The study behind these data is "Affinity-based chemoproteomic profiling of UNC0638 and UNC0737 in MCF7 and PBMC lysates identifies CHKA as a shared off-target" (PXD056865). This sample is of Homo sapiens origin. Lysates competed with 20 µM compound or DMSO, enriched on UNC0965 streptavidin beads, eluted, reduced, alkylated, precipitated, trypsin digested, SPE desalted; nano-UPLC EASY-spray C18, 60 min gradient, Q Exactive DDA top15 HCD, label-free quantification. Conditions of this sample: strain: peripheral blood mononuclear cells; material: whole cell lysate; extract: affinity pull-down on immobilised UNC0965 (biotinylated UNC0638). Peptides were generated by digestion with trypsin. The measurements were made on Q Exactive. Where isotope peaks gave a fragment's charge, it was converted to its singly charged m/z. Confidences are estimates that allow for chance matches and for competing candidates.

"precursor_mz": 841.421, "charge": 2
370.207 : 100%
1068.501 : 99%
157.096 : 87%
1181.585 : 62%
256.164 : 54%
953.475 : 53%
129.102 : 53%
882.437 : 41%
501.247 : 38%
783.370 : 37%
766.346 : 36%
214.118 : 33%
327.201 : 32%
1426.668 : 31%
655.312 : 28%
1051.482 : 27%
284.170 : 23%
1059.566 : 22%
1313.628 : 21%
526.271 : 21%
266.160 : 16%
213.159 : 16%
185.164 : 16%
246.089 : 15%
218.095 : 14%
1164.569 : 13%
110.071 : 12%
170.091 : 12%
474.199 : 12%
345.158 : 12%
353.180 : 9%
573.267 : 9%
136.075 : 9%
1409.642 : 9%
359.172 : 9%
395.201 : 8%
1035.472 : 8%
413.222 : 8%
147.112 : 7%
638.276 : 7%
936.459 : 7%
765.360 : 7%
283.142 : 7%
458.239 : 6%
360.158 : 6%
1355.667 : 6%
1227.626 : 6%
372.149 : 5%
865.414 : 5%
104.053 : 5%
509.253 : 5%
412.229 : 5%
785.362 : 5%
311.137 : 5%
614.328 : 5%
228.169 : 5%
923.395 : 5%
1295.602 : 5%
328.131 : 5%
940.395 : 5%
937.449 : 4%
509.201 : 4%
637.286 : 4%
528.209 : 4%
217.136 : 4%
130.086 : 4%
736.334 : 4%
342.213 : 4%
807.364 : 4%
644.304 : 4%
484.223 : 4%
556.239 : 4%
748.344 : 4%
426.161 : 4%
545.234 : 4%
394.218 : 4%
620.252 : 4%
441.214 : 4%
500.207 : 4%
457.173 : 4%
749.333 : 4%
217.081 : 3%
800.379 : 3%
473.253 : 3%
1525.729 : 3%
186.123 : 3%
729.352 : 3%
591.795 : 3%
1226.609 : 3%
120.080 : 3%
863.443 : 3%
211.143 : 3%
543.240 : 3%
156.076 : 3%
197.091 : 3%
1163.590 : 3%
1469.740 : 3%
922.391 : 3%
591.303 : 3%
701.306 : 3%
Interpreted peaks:
* 147.112 = y1 +K
* 284.170 = y2 +H
* 412.229 = y3 +Q
* 526.271 = y4 +N
* 655.312 = y5 +E
* 783.370 = y6 +Q
* 882.437 = y7 +V
* 953.475 = y8 +A
* 1068.501 = y9 +D
* 1181.585 = y10 +L
* 1426.668 = y12 +NM
* 1525.729 = y13 +V
* 157.096 = b1 +(carb)-L
* 256.164 = b2 +V
* 370.207 = b3 +N
* 501.247 = b4 +M
* 614.328 = b5 +L
* 729.352 = b6 +D
* 130.086 = y1-17
* 266.160 = y2-18
* 394.218 = y3-18
* 395.201 = y3-17
* 765.360 = y6-18
* 766.346 = y6-17
* 865.414 = y7-17
* 1051.482 = y9-17
* 1164.569 = y10-17
* 1295.602 = y11-17
* 1409.642 = y12-17
* 353.180 = b3-17
* 484.223 = b4-17
* 129.102 = a1
* 228.169 = a2
* 342.213 = a3
* 473.253 = a4
* 186.123 = internal VN-28
* 214.118 = internal VN
* 218.095 = internal NM-28
* 246.089 = internal NM
* 345.158 = internal VNM
* 359.172 = internal NML
* 360.158 = internal MLD
* 372.149 = internal QEN
* 458.239 = internal VNML
* 474.199 = internal NMLD
* 500.207 = internal QENQ
* 104.053 = immonium M
* 110.071 = immonium H
Interpretation: (carb)-LVNMLDAVQENQHK
Posterior probability: 0.90
Modified residues: carbamylation on the N-terminus; Elemental formula: C70H116N22O24S; Monoisotopic mass: 1680.8254 Da; Matched intensity: 77%; Bonds covered: 13 of 13; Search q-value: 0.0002; Neutral mass: 1680.827 Da